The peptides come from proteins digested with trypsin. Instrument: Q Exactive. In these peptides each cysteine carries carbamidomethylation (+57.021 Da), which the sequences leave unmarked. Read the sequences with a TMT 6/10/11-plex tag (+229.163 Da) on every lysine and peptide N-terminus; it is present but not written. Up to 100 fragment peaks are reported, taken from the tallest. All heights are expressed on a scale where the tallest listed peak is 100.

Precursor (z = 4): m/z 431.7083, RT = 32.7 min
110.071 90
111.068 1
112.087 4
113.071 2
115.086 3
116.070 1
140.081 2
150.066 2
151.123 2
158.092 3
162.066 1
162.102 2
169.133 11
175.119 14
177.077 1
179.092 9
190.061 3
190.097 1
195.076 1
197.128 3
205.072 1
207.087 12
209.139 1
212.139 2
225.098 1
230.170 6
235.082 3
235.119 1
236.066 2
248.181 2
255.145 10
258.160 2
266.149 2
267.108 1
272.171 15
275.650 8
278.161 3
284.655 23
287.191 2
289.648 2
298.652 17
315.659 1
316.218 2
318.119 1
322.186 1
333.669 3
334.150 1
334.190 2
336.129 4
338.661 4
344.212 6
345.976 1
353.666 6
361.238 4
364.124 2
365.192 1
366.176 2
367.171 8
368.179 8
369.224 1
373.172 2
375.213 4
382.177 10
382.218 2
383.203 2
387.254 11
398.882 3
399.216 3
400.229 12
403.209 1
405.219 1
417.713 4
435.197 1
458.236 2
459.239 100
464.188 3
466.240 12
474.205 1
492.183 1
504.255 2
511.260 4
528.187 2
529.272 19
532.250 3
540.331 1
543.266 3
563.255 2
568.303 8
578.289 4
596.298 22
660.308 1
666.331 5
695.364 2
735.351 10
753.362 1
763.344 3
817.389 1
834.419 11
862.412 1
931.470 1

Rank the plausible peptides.
GGDHVPVS[Phospho]HEQPR
Chance of being right: 99%

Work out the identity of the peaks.
imm H: 110.071
imm R-NH3: 112.087
y1-NH3: 158.092
internal-VP-CO: 169.133
y1: 175.119
internal-VP: 197.128
cleaved tag: 230.170
y2-NH3: 255.145
internal-HE: 267.108
y2: 272.171
b1: 287.191
b4-H2O^2: 289.648
b4^2: 298.652
a2: 316.218
y5^2: 333.669
b2: 344.212
internal-PVS[Phospho]: 364.124
y6-H3PO4^2: 368.179
y3-H2O: 382.218
y3-NH3: 383.203
y3: 400.229
y7-H3PO4^2: 417.713
b3: 459.239
y8-H3PO4^2: 466.240
y4-H2O: 511.260
y4: 529.272
a4: 568.303
b4-H2O: 578.289
b4: 596.298
y5: 666.331
b5: 695.364
y6-H3PO4: 735.351
y7-H3PO4: 834.419
p^2: 862.412
y8-H3PO4: 931.470

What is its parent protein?
Solute carrier family 38 member 10 (SLC38A10, Q9HBR0), residues 990 to 1002.

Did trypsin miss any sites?
The peptide contains none.

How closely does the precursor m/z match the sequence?
We calculate m/z 431.7083, so the error is -0.1 ppm.

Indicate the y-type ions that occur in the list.
y1, y2, y3, y4 and y5.